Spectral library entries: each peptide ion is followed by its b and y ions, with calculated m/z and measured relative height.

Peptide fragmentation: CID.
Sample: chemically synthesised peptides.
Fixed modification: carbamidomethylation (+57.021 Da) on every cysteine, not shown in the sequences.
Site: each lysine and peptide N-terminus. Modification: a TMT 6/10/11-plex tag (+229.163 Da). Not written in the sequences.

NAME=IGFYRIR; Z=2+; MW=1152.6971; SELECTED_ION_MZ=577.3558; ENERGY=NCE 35
M/Z, Rel. Int., Ion
547.3442, 100, b3
811.4573, 16, y6
343.2543, 9, b1
979.5927, 9, b6
433.7579, 8, b5^2
490.3000, 7, b6^2
377.7216, 5, y5^2
710.4075, 4, b4
866.5086, 4, b5
175.1190, 3, y1
288.2030, 3, y2
400.2757, 3, b2
607.3674, 3, y4
754.4359, 2, y5
406.2323, 1, y6^2
444.3041, 1, y3

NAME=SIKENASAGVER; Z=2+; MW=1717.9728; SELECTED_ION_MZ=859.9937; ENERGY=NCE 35
M/Z, Rel. Int., Ion
772.9379, 100, b11^2
1544.8684, 89, b11
658.8824, 71, b9^2
803.4006, 71, y8
708.4166, 61, b10^2
916.5868, 58, b4
787.5442, 34, b3
932.4432, 30, y9
701.8962, 29, y11^2
1289.7010, 28, y10
1030.6298, 24, b5
618.3206, 22, y6
689.3577, 21, y7
594.8531, 18, b7^2
1101.6669, 18, b6
1415.8258, 18, b10
630.3716, 17, b8^2
1188.6989, 17, b7
1402.7852, 16, y11
531.2885, 14, y5
1259.7360, 14, b8
460.2514, 12, y4
645.3542, 12, y10^2
317.2022, 11, b1
430.2863, 11, b2
551.3370, 9, b6^2
1316.7574, 9, b9
402.2039, 5, y8^2
304.1616, 3, y2
403.2299, 3, y3

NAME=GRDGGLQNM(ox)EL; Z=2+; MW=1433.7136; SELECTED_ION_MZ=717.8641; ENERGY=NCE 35
M/Z, Rel. Int., Ion
558.3197, 100, b3
877.4084, 47, y8
652.3168, 26, b10^2
514.2778, 5, b8^2
650.2814, 5, y5

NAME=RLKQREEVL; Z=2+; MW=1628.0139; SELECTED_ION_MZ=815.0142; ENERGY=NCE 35
M/Z, Rel. Int., Ion
699.9327, 100, b7^2
749.4669, 61, b8^2
635.4114, 41, b6^2
570.8901, 31, b5^2
1243.7572, 10, y8
386.2713, 5, b1
773.4152, 5, y6
1130.6731, 5, y7
645.3566, 4, y5
856.6133, 4, b3
622.3822, 3, y8^2
984.6719, 3, b4
499.3554, 2, b2
565.8402, 1, y7^2

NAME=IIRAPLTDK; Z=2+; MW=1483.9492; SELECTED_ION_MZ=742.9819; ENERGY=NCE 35
M/Z, Rel. Int., Ion
1109.6880, 100, b8
376.2757, 73, y1
555.3477, 38, b8^2
873.5243, 18, y6
491.3027, 13, y2
802.4872, 13, y5
612.4395, 12, b3
683.4766, 7, b4
343.2543, 6, b1
456.3383, 6, b2
571.8584, 5, y8^2
592.3503, 4, y3
705.4344, 4, y4
994.6611, 4, b7
515.3163, 3, y7^2
893.6134, 3, b6
1142.7095, 3, y8
1029.6254, 2, y7
447.3103, 1, b6^2
497.8342, 1, b7^2

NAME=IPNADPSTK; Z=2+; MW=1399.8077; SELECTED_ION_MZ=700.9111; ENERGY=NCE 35
M/Z, Rel. Int., Ion
661.4082, 100, y4
740.4140, 64, b5
1058.5680, 55, y8
343.2543, 30, b1
376.2757, 5, y1
529.7876, 5, y8^2
625.3871, 4, b4
776.4351, 4, y5
477.3234, 3, y2
554.3500, 2, b3
847.4723, 2, y6
564.3555, 1, y3
1025.5465, 1, b8

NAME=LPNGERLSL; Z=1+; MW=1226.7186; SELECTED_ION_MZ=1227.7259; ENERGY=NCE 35
M/Z, Rel. Int., Ion
885.4789, 100, y8
896.5151, 96, b6
1096.6312, 81, b8
740.4140, 59, b5
488.3191, 54, y4
1009.5992, 32, b7
674.3832, 26, y6
554.3500, 25, b3
611.3714, 8, b4
617.3617, 6, y5
343.2543, 5, b1
788.4261, 5, y7
440.3070, 3, b2

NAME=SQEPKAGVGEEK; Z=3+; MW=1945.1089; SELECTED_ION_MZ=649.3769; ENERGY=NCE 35
M/Z, Rel. Int., Ion
686.9136, 100, y9^2
628.3741, 43, b8^2
574.3034, 41, b3
691.3824, 29, y4
634.3609, 26, y3
785.9275, 23, b11^2
578.8400, 22, b7^2
721.4062, 21, b10^2
376.2757, 19, y1
505.3183, 18, y2
550.3292, 17, b6^2
514.8107, 16, b5^2
847.4723, 14, y6
445.2608, 11, b2
815.4642, 10, y11^2
918.5094, 10, y7
751.4349, 9, y10^2
638.3873, 6, y8^2
656.8849, 6, b9^2
790.4508, 6, y5
317.2022, 5, b1
253.1628, 1, y2^2
459.7583, 1, y7^2
671.3562, 1, b4
1099.6511, 1, b6